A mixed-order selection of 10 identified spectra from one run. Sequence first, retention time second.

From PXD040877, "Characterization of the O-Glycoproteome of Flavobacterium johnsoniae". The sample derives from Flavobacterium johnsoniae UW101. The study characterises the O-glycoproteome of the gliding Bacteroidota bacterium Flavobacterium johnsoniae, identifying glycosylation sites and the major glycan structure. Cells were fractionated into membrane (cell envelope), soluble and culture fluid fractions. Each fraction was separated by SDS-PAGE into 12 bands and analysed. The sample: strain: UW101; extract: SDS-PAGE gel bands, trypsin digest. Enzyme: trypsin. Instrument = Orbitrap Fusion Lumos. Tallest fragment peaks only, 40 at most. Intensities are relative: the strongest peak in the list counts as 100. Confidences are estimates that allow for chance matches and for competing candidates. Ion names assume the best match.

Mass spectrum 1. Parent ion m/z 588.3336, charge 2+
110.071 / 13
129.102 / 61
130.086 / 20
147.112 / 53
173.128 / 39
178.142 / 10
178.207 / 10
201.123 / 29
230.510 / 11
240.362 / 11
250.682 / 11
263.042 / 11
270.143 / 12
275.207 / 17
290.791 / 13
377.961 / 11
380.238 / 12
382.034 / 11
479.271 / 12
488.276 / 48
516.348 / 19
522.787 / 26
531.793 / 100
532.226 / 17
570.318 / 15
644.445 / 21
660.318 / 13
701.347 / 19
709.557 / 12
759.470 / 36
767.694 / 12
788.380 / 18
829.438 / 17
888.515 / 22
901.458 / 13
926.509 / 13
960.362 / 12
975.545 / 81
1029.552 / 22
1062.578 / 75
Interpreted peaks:
y1 +K: 147.112
y2 +K: 275.207
y5 +AGL: 516.348
y6 +K: 644.445
y7 +D: 759.470
y7^2+: 380.238
y8 +E: 888.515
y9 +S: 975.545
y9^2+: 488.276
y10 +S: 1062.578
y10^2+: 531.793
b2 +IS: 201.123
b5 +SED: 532.226
b6 +K: 660.318
b8 +AG: 788.380
b9 +L: 901.458
b10 +K: 1029.552
y1-H2O: 129.102
y1-NH3: 130.086
y9-H2O^2+: 479.271
y10-H2O^2+: 522.787
b3-H2O: 270.143
a2: 173.128
Candidate: ISSEDKAGLKK - 0.99
tR = 18.0 min

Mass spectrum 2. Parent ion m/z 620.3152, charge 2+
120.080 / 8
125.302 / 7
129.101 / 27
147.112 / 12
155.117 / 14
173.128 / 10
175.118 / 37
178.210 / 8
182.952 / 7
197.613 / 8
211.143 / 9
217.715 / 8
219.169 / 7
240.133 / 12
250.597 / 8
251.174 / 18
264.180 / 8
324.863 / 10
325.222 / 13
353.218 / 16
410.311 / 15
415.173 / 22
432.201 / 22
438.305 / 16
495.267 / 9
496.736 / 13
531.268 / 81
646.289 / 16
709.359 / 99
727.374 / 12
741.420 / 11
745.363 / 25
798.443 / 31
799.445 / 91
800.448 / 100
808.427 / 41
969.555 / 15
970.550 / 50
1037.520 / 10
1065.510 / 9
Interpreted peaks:
y1 +R: 175.118
y3 +PC(+57.02): 432.201
y4 +V: 531.268
y5 +D: 646.289
y6 +V: 745.363
b4: 495.267
b6 +VD: 709.359
b7 +V: 808.427
b9 +PC(+57.02): 1065.510
y3-NH3: 415.173
a9: 1037.520
Candidate: (-17.03)-QNIRVDVPC(+57.02)R - 0.99
tR = 32.7 min

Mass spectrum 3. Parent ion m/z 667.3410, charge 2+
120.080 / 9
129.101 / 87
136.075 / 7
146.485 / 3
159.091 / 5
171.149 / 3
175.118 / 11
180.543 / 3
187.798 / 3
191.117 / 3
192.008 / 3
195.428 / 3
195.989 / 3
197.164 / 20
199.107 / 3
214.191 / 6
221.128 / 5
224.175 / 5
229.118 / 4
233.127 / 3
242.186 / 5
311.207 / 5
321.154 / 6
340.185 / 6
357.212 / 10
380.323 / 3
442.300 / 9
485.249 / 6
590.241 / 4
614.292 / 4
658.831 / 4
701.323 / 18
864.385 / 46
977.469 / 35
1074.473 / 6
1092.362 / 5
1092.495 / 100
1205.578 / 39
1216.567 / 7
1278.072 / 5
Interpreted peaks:
y1 +R: 175.118
y3 +FY: 485.249
y4 +E: 614.292
y5 +S: 701.323
y6 +Y: 864.385
y7 +I: 977.469
y8 +D: 1092.495
y9 +I: 1205.578
b2 +KI: 242.186
b3 +D: 357.212
y2-NH3: 321.154
b2-H2O: 224.175
b3-NH3: 340.185
a2: 214.191
precursor-NH3^2+: 658.831
int ID: 229.118
Imm-F: 120.080
Imm-Y: 136.075
Candidate: KIDIYSEFYR - 0.99
tR = 36.3 min

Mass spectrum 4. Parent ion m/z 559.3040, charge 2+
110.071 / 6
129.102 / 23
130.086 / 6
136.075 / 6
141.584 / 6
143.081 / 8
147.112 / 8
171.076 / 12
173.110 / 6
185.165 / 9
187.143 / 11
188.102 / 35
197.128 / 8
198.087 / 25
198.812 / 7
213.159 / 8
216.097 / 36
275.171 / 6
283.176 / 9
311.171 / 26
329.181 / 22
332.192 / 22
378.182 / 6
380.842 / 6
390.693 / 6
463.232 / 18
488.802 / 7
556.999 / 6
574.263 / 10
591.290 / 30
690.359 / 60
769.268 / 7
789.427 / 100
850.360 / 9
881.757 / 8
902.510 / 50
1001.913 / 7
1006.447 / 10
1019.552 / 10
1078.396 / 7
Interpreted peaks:
y1 +K: 147.112
y3 +GA: 275.171
y4 +G: 332.192
y5 +M: 463.232
y6 +Q: 591.290
y7 +V: 690.359
y8 +V: 789.427
y9 +I: 902.510
b2 +NT: 216.097
b3 +I: 329.181
y1-H2O: 129.102
y1-NH3: 130.086
y6-NH3: 574.263
b2-H2O: 198.087
b3-H2O: 311.171
a2: 188.102
int IV-CO: 185.165
int IV: 213.159
Candidate: NTIVVQMGGAK - 0.99
tR = 29.4 min

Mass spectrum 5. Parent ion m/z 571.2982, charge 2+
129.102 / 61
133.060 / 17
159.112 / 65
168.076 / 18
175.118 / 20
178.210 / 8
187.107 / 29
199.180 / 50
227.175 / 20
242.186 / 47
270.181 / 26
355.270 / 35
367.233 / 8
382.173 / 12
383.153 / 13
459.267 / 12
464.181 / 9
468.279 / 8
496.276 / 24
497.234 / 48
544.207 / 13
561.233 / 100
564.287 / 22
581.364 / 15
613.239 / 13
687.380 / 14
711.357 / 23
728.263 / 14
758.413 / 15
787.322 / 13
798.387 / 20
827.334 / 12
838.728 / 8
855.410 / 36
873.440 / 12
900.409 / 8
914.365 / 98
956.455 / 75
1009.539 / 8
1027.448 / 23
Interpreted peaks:
y1 +N: 133.060
y4 +PSM(+15.99): 464.181
y5 +P: 561.233
y7 +PE: 787.322
y8 +I: 900.409
b2 +IK: 242.186
b3 +I: 355.270
b5 +PE: 581.364
b9: 1009.539
y5-CH4SO: 497.234
y5-NH3: 544.207
int KIPE: 468.279
Candidate: IKIPEPPSM(+15.99)N - 0.99
Another precursor seems to contribute: ILSVDDC(+57.02)YR (2+, m/z 570.77): y1 175.118, b2 227.175, y4 613.239, y5 728.263, y6 827.334, y7 914.365, y8 1027.448
tR = 31.8 min

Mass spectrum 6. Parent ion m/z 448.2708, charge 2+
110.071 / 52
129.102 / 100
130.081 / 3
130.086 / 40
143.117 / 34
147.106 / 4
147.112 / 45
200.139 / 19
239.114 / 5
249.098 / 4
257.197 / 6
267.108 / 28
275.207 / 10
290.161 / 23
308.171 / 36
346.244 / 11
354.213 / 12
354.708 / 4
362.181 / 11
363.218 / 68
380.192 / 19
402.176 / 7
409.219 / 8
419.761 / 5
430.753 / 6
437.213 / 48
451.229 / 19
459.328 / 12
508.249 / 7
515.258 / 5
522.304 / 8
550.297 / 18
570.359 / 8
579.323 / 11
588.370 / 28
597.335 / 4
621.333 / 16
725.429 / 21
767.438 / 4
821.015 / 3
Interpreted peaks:
y1 +K: 147.112
y2 +K: 275.207
y3 +A: 346.244
y4 +I: 459.328
y5 +E: 588.370
y6 +H: 725.429
y6^2+: 363.218
y7^2+ +L: 419.761
b3 +GLH: 308.171
b4 +E: 437.213
b5 +I: 550.297
b6 +A: 621.333
y1-H2O: 129.102
y1-NH3: 130.086
y2-H2O: 257.197
y5-H2O: 570.359
y6-H2O^2+: 354.213
y6-NH3^2+: 354.708
b3-H2O: 290.161
a2: 143.117
a4: 409.219
a5: 522.304
int AK: 200.139
int HE-CO: 239.114
int HE-H2O: 249.098
int HE: 267.108
int LHE-H2O: 362.181
int LHE: 380.192
int HEIA: 451.229
Imm-H: 110.071
Candidate: GLHEIAKK - 0.99
tR = 18.5 min

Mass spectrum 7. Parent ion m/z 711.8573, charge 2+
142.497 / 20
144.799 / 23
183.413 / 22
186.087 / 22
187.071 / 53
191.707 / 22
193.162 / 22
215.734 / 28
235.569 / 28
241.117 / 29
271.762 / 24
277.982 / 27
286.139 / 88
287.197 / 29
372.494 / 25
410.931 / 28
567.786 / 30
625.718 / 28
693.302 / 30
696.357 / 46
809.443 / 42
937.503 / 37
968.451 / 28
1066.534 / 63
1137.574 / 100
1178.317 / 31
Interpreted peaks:
y6: 696.357
y7 +I: 809.443
y8 +Q: 937.503
y9 +E: 1066.534
y10 +A: 1137.574
b2 +DA: 187.071
b3 +V: 286.139
Candidate: DAVAEQITSFVDK - 0.99
tR = 44.8 min

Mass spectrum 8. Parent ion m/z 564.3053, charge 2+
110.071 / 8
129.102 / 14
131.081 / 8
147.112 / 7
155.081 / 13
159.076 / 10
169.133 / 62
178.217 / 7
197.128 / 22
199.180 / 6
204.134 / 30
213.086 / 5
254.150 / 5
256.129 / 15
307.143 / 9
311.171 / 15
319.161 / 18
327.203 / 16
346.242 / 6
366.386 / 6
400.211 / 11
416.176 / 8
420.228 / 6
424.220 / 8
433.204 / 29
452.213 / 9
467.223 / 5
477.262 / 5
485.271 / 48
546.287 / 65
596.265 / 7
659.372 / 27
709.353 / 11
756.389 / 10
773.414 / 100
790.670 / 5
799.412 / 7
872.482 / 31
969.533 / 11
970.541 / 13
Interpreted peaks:
y1 +K: 147.112
y2 +G: 204.134
y3 +D: 319.161
y4 +N: 433.204
y5 +L: 546.287
y6 +I: 659.372
y7 +N: 773.414
y8 +V: 872.482
y9 +P: 969.533
y9^2+: 485.271
b2 +TG: 159.076
b3 +P: 256.129
y1-H2O: 129.102
y4-NH3: 416.176
y7-NH3: 756.389
b5-NH3: 452.213
a2: 131.081
int GP: 155.081
int PV-CO: 169.133
int PV: 197.128
int GPV: 254.150
int PVN: 311.171
int VNI: 327.203
y9 iso1: 970.541
Candidate: TGPVNILNDGK - 0.99
tR = 32.3 min

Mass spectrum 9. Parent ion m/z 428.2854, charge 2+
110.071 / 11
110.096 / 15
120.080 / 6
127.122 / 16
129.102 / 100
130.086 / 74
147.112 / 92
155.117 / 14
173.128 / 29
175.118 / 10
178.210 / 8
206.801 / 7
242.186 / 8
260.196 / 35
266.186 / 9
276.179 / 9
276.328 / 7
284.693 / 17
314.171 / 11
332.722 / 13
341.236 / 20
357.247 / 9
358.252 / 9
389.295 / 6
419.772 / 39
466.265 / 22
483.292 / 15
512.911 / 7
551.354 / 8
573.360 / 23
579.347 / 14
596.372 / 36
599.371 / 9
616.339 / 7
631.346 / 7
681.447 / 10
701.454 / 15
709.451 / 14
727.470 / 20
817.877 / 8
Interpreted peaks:
y1 +K: 147.112
y2 +L: 260.196
y3 +P: 357.247
y6 +IKE: 727.470
b2 +KI: 242.186
b5 +KEP: 596.372
b6 +L: 709.451
y1-H2O: 129.102
y1-NH3: 130.086
b5-NH3: 579.347
precursor-NH3^2+: 419.772
Candidate: KIKEPLK - 0.90
tR = 20.6 min

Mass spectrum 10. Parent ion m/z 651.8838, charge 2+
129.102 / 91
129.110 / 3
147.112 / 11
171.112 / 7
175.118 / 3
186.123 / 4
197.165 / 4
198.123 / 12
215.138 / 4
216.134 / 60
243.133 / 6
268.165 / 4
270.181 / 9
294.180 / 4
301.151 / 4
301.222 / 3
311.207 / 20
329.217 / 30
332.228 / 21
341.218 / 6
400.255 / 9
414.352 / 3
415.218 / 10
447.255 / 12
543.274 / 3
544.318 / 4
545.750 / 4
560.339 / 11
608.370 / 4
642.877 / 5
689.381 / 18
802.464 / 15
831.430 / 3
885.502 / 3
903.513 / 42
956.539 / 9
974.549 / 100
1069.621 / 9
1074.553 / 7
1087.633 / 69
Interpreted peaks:
y1 +K: 147.112
y3 +GK: 332.228
y4 +D: 447.255
y5 +I: 560.339
y6 +E: 689.381
y7 +L: 802.464
y8 +T: 903.513
y9 +A: 974.549
y10 +I: 1087.633
y10^2+: 544.318
y11^2+ +K: 608.370
b2 +SK: 216.134
b3 +I: 329.217
b4 +A: 400.255
y1-H2O: 129.102
y8-H2O: 885.502
y9-H2O: 956.539
y10-H2O: 1069.621
b2-H2O: 198.123
b3-H2O: 311.207
a3: 301.222
precursor-H2O^2+: 642.877
int GK: 186.123
int TL: 215.138
int LE: 243.133
int DGK: 301.151
int ATLE: 415.218
Candidate: SKIATLEIDGKK - 0.99
tR = 24.5 min